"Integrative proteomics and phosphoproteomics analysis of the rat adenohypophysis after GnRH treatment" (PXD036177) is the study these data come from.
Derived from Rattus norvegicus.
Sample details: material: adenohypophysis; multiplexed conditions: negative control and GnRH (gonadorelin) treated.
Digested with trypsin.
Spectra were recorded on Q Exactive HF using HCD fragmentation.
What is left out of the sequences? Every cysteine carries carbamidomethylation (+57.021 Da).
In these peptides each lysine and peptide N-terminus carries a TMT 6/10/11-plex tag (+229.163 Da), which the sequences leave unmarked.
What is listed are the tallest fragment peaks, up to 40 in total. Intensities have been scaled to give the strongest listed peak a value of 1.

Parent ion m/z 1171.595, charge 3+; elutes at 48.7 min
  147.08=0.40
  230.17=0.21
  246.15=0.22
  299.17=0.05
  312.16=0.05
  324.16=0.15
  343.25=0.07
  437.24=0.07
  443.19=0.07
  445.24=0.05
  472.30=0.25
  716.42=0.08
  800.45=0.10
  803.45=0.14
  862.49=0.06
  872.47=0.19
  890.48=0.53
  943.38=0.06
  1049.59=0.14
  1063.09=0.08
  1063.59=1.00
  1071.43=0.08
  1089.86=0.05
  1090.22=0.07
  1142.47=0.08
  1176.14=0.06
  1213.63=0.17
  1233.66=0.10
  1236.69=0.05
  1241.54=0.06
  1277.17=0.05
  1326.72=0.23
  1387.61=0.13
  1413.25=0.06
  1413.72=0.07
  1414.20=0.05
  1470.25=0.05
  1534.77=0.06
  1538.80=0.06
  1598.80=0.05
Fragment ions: y1 = 147.08, y2 = 246.15, y4 = 445.24, y14 = 1387.61, b1 = 343.25, b2 = 472.30, b4 = 716.42, b5 = 803.45, b6 = 890.48, b9 = 1213.63, b10 = 1326.72, b12 = 1538.80, b15^2 = 1063.59, b17^2 = 1176.14, b18^2 = 1233.66, b19^2 = 1277.17, b24^2 = 1470.25, b25^2 = 1534.77, b26^2 = 1598.80, y3-18 = 299.17, b6-18 = 872.47, a6 = 862.49, int PDV = 312.16, int PPE = 324.16, int PPEL = 437.24, int ANEQ = 443.19, int PDVMK = 800.45, cleaved tag = 230.17
Shortlist:
1. IEPFSSPPELPDVMKPQDSGGSANEQAVQ (secure)
Modified residues: only the fixed ones; Formula: C147[13C]8H244N36[15N]2O52S; Theoretical neutral mass: 3511.7547 Da